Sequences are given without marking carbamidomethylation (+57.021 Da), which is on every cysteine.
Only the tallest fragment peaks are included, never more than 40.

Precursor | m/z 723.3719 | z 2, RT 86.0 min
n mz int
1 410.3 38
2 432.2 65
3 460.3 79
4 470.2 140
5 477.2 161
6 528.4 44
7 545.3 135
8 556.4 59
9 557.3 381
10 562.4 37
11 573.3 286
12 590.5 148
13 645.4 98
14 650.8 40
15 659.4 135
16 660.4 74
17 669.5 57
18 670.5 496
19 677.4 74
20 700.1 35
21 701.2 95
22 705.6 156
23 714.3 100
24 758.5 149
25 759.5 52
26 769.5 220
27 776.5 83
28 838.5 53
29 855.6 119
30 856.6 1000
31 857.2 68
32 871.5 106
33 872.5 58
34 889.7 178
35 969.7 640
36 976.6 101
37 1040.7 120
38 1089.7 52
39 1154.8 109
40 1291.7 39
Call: GAYNAISVLSDEAK(+8.01)
Conf.: 0.99
Also possible: none
PTMs: a heavy SILAC label on K14
Monoisotopic mass: 1444.7289 Da
Mass error: +0.2 ppm
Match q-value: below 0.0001
Protein's organism: Staphylococcus aureus
Order taken from the database: G1-Y3, D11-A13
Ions assigned: 460.3 b5-NH3+, 470.2 y4+, 477.2 b5+, 557.3 y5+, 562.4 a6+, 573.3 b6-NH3+, 590.5 b6+, 659.4 b7-H2O+ or y12++, 670.5 y6+, 677.4 b7+, 714.3 prec-H2O++, 758.5 b8-H2O+, 769.5 y7+, 776.5 b8+, 838.5 y8-H2O+, 856.6 y8+, 871.5 b9-H2O+, 889.7 b9+, 969.7 y9+, 976.6 b10+, 1040.7 y10+, 1154.8 y11+, 1291.7 b13+

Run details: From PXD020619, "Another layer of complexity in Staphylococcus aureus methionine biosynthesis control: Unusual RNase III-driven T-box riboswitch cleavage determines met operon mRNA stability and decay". The sample is from Staphylococcus aureus subsp. aureus str. Newman. For digestion, trypsin was used. The fragments were produced by CID. The fragment scans are low resolution (about ±0.5 m/z).